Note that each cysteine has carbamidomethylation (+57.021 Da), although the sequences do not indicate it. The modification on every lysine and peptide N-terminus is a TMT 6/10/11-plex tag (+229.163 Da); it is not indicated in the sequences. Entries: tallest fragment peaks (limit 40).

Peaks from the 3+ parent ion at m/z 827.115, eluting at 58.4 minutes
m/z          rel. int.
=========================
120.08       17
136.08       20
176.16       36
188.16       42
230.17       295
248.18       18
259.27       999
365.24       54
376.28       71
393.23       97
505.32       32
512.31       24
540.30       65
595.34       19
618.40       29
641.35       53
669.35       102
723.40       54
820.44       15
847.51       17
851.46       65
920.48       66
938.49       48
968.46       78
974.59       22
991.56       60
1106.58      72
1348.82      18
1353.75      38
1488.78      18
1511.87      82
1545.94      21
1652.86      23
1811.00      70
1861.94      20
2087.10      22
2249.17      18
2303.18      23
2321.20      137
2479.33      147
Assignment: YFEPSDYKGSTQLEK - confident, 99%
Modified residues: only the fixed ones; Bond coverage: 10 of 14; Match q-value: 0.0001; Source protein: Uncharacterized protein YozQ (yozQ, Q7WY68); Residues: 60-74; Residues the ladder does not order: P4-D6, G9-S10, T11-Q12
Annotation: [(120.08, "imm(F)"), (136.08, "imm(Y)"), (230.17, "tag ion"), (365.24, "a1"), (376.28, "y1"), (393.23, "b1"), (505.32, "y2"), (512.31, "a2"), (540.30, "b2"), (618.40, "y3"), (641.35, "a3"), (669.35, "b3"), (820.44, "internal-PSDYK"), (847.51, "y5"), (968.46, "b6"), (991.56, "y7"), (1348.82, "y8"), (1488.78, "b8"), (1811.00, "y12"), (1861.94, "b12"), (2087.10, "y14"), (2479.33, "parent")]

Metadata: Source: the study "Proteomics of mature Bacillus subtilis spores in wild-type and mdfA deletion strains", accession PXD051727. The analysed material came from Bacillus subtilis PY79. Conditions of this sample: strain: PY79; material: mature spores; extract: high pH reversed-phase peptide fraction; fraction: 5. Peptides were produced with trypsin as the protease. MS used: Orbitrap Fusion.